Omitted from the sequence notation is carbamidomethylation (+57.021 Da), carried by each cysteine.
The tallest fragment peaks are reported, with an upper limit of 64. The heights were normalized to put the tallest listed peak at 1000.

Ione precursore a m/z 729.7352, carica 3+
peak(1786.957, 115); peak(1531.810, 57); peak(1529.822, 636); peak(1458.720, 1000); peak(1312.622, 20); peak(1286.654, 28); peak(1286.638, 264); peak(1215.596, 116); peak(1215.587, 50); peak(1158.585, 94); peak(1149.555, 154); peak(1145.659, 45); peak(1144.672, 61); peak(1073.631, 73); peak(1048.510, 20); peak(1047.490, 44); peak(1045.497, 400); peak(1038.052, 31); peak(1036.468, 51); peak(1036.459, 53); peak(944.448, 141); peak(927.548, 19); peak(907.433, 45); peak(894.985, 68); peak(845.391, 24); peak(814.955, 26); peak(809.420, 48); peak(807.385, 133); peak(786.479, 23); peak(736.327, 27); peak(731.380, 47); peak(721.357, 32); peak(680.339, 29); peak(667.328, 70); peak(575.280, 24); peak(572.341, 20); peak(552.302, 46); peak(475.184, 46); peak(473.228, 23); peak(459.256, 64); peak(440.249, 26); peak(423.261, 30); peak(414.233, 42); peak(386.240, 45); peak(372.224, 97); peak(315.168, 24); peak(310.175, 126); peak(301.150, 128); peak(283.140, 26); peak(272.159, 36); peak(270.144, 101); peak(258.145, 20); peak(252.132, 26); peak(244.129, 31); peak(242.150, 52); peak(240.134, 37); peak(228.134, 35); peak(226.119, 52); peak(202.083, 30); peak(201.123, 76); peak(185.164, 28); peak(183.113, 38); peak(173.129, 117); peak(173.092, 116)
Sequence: ISSLGTVPDFDKIEIISPQK
Assignment confidence: highly likely, 90%
Mods: none; Formula: C99H163N23O32; Calculated monoisotopic mass: 2186.1835 Da; Precursor error: +0.1 ppm; Bonds covered: 8 of 19; Protein's organism: Flavobacterium johnsoniae; Neutral mass: 2186.184 Da; Order not fixed by the main ion series: I1-S2, S3-L4, G5-T6, P8-K12, I13-I15, P18-K20
Matched peaks: {"y3": 372.22, "y4": 459.26, "y5": 572.34, "y8": 927.55, "y13": 1529.82, "y14^2": 814.96, "y16": 1786.96, "b2": 201.12, "y2-NH3": 258.15, "b2-H2O": 183.11, "b3-H2O": 270.14, "b5-H2O": 440.25, "a2": 173.13, "LGT internal": 272.16, "PDFD internal": 475.18}

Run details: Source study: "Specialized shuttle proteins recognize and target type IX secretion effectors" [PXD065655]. Taxonomy: Flavobacterium johnsoniae. Conditions of this sample: strain: CJ1827 (streptomycin-resistant derivative of ATCC 17061); material: cell lysate; medium: Casitone Yeast Extract (CYE); extract: anti-GFP co-immunoprecipitation after DSSO cross-linking. The protease here was trypsin. The experiment used Q Exactive Plus as its mass spectrometer. Fragment peaks have been charge-reduced to 1+ wherever their charge could be determined.